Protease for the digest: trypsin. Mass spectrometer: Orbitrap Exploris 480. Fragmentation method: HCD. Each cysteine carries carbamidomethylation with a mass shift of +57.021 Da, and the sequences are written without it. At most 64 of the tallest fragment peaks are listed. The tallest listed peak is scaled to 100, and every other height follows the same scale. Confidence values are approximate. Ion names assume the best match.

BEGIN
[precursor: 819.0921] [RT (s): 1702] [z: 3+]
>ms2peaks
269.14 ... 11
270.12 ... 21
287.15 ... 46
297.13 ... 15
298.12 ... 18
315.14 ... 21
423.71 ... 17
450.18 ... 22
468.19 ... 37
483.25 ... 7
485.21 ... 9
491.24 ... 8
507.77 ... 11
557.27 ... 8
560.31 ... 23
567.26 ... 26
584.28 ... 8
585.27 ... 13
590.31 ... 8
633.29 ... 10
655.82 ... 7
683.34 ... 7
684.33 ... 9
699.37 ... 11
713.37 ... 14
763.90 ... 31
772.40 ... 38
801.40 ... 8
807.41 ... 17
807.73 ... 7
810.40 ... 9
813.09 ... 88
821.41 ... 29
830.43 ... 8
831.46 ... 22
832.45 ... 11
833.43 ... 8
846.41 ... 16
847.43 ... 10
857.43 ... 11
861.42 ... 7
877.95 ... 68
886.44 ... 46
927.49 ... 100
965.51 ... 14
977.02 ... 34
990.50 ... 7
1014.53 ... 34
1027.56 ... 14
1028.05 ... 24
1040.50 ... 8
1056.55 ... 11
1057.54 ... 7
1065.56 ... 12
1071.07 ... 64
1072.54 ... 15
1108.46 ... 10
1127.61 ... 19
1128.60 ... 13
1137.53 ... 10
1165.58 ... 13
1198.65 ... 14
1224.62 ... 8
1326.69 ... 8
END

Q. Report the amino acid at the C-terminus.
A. R = arginine.

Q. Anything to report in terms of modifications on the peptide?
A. No, there is none to report.

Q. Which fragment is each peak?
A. 560.31 -> y5+ | 772.40 -> y7+ | 886.44 -> y8+ | 1014.53 -> y9+ | 507.77 -> y9++ | 1127.61 -> y10+ | 1198.65 -> y11+ | 699.37 -> y13++ | 763.90 -> y14++ | 821.41 -> y15++ | 877.95 -> y16++ | 927.49 -> y17++ | 977.02 -> y18++ | 1027.56 -> y19++ | 1071.07 -> y20++ | 315.14 -> b2+ | 297.13 -> b2-H2O+ | 298.12 -> b2-NH3+ | 485.21 -> b4-H2O+ | 584.28 -> b5-H2O+ | 585.27 -> b5-NH3+ | 683.34 -> b6-H2O+ | 684.33 -> b6-NH3+ | 1040.50 -> b9-H2O+ | 833.43 -> b15-H2O++ | 287.15 -> a2+ | 813.09 -> parent-H2O+++

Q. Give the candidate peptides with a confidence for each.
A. QWSTVVLDEAQAIKNPDSQVAR (firm, 99%)

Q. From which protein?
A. Helicase (BHS09_10710, A0AAE6KRM0), residues 668 to 689 (not unique: other genes encoding it, 1).